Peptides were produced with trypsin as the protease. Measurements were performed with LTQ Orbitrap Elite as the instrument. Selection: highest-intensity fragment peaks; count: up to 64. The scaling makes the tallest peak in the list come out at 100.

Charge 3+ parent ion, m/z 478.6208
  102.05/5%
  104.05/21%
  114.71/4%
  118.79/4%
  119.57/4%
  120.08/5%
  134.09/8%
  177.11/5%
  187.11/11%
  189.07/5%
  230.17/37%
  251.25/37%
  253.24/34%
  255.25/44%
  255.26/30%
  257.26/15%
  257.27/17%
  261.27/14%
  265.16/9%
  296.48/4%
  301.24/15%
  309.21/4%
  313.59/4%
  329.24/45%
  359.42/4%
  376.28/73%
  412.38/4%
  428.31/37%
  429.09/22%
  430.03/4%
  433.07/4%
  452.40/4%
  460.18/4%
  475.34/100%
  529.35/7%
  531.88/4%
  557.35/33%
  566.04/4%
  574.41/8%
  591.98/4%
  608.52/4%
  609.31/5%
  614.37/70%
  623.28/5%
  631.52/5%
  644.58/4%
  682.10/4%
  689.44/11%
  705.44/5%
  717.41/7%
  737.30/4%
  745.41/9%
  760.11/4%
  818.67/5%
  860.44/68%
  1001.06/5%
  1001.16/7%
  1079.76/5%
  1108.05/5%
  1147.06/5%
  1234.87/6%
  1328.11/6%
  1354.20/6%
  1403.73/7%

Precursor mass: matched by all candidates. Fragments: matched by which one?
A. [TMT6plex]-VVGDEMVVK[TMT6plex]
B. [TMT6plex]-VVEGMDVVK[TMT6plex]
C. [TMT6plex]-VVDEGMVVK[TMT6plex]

The answer is [TMT6plex]-VVEGMDVVK[TMT6plex], option B. How many b and y ions does each candidate match? 6 for A, 10 for B and 6 for C.

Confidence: near certain
Annotated peaks: 102.05 is imm. E, 104.05 is imm. M, 189.07 is internal-GM, 230.17 is whole tag, 301.24 is a1, 329.24 is b1, 376.28 is y1, 428.31 is b2, 475.34 is y2, 529.35 is a3, 557.35 is b3, 574.41 is y3, 614.37 is b4, 689.44 is y4, 717.41 is a5, 745.41 is b5, 860.44 is b6